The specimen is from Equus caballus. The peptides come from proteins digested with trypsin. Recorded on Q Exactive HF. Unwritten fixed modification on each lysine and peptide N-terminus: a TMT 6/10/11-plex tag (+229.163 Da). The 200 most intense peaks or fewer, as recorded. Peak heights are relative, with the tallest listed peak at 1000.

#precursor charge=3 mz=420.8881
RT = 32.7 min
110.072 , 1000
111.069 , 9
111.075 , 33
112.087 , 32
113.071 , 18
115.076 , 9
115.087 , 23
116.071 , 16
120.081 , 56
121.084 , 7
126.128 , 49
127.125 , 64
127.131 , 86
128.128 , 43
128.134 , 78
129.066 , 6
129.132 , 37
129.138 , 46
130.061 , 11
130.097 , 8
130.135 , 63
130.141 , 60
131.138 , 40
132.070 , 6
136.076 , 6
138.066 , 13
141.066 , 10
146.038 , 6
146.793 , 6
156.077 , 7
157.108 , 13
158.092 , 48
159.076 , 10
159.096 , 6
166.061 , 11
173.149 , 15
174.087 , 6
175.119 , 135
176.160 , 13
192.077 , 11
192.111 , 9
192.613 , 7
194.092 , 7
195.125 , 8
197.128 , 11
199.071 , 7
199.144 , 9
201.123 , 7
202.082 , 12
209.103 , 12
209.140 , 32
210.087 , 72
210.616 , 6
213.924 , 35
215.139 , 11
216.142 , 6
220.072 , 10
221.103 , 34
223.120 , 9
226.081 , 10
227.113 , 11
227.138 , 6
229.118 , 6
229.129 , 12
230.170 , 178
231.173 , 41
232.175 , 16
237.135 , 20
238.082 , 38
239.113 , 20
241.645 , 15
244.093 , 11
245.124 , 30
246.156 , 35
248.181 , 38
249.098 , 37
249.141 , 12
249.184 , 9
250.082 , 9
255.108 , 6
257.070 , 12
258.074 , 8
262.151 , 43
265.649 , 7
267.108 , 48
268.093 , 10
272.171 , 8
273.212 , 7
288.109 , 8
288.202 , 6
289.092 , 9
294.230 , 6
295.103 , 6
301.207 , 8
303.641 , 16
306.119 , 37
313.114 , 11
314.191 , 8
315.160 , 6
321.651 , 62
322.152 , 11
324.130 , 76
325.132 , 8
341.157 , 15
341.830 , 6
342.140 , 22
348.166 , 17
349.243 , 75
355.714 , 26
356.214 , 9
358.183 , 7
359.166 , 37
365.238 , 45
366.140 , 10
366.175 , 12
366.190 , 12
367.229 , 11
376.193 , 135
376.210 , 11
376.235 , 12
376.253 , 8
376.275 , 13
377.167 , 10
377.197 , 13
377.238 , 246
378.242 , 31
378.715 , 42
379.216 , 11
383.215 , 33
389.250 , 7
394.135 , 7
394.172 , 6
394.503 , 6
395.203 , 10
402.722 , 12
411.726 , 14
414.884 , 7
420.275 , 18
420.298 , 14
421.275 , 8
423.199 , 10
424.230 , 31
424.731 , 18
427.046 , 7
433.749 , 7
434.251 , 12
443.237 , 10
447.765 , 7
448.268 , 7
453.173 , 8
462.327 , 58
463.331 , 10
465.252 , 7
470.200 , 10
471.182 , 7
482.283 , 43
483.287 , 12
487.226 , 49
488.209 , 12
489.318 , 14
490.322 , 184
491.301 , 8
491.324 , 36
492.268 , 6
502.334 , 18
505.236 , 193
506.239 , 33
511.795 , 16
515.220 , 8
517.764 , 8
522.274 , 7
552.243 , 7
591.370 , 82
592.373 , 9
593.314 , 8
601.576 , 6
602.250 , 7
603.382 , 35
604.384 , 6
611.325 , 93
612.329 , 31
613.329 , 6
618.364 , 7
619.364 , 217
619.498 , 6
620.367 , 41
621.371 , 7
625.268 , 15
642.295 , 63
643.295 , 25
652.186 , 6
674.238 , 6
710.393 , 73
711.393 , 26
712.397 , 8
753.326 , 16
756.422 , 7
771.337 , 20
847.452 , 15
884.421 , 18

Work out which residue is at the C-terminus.
Residue: arginine (R).

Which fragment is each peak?
y_1+ +R 175.119
y_2+ +S 262.151
y_3+ +N 376.193
y_4+ +E 505.236
y_5+ +H 642.295
y_5++ 321.651
y_6+ +E 771.337
y_7+ +L 884.421
b_1+ +F 377.238
b_2+ +L 490.322
b_3+ +E 619.364
b_4+ +H 756.422
b_4++ 378.715
b_5++ +E 443.237
y_1-H2O+ 157.108
y_1-NH3+ 158.092
y_2-NH3+ 245.124
y_3-H2O+ 358.183
y_3-NH3+ 359.166
y_4-H2O+ 487.226
y_4-NH3+ 488.209
y_5-NH3+ 625.268
y_6-H2O+ 753.326
y_6-H2O++ 377.167
a_1+ 349.243
a_2+ 462.327
a_3+ 591.370
parent-H2O+++ 414.884
internal NS-CO 174.087
internal NS 202.082
internal EN-H2O 226.081
internal EH-CO 239.113
internal EN 244.093
internal EH-H2O 249.098
internal EH 267.108
imm(H) 110.072
imm(R-NH3) 112.087
imm(F) 120.081
intact tag 230.170
reporter 126.128
reporter 127.125
reporter 127.131
reporter 128.128
reporter 128.134
reporter 129.132
reporter 129.138
reporter 130.135
reporter 130.141
reporter 131.138
imm(H) M+1 111.075
imm(F) M+1 121.084
y_1-NH3+ M+1 159.096
intact tag M+1 231.173
intact tag M+2 232.175
y_5++ M+1 322.152
b_1+ M+1 378.242
b_4++ M+1 379.216
a_2+ M+1 463.331
b_2+ M+1 491.324
y_4+ M+1 506.239
a_3+ M+1 592.373
b_3+ M+1 620.367
b_3+ M+2 621.371
y_5+ M+1 643.295

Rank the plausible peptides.
1. FLEHENSR: 99%

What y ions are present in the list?
y1, y2, y3, y4, y5, y6 and y7.

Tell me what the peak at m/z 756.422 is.
m/z 756.422 is labelled b_4+, which refers to the first 4 residues (FLEH), charge 1+.